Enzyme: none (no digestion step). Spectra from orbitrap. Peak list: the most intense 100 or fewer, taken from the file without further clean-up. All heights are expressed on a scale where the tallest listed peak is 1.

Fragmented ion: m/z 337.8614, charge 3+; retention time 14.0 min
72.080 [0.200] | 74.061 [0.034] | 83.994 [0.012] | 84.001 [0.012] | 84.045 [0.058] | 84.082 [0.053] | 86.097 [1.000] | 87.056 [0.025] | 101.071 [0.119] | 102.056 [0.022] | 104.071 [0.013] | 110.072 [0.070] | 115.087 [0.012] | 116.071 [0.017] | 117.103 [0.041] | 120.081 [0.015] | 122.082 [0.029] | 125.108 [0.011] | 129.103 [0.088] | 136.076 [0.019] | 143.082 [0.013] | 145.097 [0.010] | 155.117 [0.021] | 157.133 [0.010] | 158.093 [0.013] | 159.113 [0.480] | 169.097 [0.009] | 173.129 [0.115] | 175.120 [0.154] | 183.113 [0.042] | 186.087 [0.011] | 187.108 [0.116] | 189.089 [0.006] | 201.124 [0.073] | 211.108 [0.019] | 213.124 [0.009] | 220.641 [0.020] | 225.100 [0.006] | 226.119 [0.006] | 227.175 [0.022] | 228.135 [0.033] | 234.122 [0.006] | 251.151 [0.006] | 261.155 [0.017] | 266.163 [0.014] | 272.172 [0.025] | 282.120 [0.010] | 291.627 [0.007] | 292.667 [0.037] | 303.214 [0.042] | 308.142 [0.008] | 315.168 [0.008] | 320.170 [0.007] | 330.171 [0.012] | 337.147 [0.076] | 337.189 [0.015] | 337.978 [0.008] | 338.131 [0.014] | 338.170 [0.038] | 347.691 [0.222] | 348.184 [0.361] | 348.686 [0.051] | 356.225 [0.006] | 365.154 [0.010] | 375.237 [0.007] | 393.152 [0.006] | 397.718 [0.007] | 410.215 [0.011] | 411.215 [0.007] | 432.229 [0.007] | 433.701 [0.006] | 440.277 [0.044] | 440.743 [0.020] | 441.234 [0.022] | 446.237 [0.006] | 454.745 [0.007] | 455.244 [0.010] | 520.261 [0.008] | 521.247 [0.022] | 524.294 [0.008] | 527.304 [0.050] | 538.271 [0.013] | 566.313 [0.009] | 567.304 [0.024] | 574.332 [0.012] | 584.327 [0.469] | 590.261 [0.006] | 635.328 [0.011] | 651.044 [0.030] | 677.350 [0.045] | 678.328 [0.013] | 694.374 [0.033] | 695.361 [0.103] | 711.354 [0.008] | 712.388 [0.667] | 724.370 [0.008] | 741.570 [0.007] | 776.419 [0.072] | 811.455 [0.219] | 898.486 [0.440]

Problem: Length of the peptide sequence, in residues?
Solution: Length: 9 residues.

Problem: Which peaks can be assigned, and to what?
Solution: 175.120 y1 | 303.214 y2 | 440.277 y3 | 220.641 y3++ | 527.304 y4 | 584.327 y5 | 292.667 y5++ | 712.388 y6 | 811.455 y7 | 898.486 y8 | 201.124 b2 | 158.093 y1-NH3 | 566.313 y5-H2O | 567.304 y5-NH3 | 694.374 y6-H2O | 695.361 y6-NH3 | 347.691 y6-H2O++ | 348.184 y6-NH3++ | 397.718 y7-NH3++ | 440.743 y8-H2O++ | 441.234 y8-NH3++ | 183.113 b2-H2O | 173.129 a2 | 159.113 int SV-CO | 169.097 int SV-H2O | 186.087 int QG | 187.108 int SV | 225.100 int SH | 228.135 int VQ | 266.163 int HK | 282.120 int GSH | 315.168 int SVQ | 410.215 int GSHK | 72.080 V immonium | 84.045 Q-NH3 immonium | 84.082 K-NH3 immonium | 86.097 L/I immonium | 101.071 Q immonium | 110.072 H immonium | 348.686 y6-NH3++ M+1 | 411.215 int GSHK M+1

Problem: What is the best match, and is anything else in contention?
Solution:
1) LSVQGSHKR (0.99)

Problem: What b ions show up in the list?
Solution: b2.